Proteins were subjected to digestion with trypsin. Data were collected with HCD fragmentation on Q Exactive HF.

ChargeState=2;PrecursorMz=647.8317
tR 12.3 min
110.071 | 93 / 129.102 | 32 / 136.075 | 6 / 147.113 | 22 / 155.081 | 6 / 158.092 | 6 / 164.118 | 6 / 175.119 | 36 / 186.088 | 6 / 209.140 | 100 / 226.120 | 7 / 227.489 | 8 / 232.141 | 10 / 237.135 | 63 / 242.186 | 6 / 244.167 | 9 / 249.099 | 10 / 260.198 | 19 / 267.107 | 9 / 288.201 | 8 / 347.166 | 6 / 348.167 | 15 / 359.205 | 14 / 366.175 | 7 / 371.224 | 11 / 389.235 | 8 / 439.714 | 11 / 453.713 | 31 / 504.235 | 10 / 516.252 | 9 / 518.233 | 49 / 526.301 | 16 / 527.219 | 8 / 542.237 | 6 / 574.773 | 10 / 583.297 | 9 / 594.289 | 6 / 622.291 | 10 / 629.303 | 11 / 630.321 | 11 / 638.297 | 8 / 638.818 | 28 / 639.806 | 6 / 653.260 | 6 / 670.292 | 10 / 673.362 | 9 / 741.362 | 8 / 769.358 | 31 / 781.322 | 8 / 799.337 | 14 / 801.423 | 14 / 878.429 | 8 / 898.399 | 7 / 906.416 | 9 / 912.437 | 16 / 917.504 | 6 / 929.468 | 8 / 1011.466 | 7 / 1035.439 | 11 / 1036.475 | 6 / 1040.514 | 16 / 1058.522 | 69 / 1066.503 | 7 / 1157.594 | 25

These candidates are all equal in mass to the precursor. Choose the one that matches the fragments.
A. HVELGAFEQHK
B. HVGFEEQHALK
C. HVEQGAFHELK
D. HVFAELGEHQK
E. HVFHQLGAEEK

HVEQGAFHELK, choice C. Looking at matched b and y ions, we get 7 for A, 7 for B, 17 for C, 5 for D and 5 for E.

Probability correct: 99%
Fragment ions: 209.140 [a2], 110.071 [immonium H], 1058.522 [y9], 237.135 [b2], 518.233 [b9²⁺], 129.102 [y1-H2O], 453.713 [b8²⁺], 769.358 [b7], 638.818 [p-H2O²⁺], 1157.594 [y10], 147.113 [y1], 260.198 [y2], 1040.514 [y9-H2O], 526.301 [y4], 348.167 [b3-H2O], 801.423 [y7], 371.224 [y3-H2O], 249.099 [int HE-H2O], 574.773 [b10²⁺], 622.291 [b6], 673.362 [y5], 267.107 [int HE], 906.416 [b8], 389.235 [y3], 929.468 [y8], 741.362 [a7], 366.175 [b3], 186.088 [int QG], 242.186 [y2-H2O], 158.092 [int QG-CO]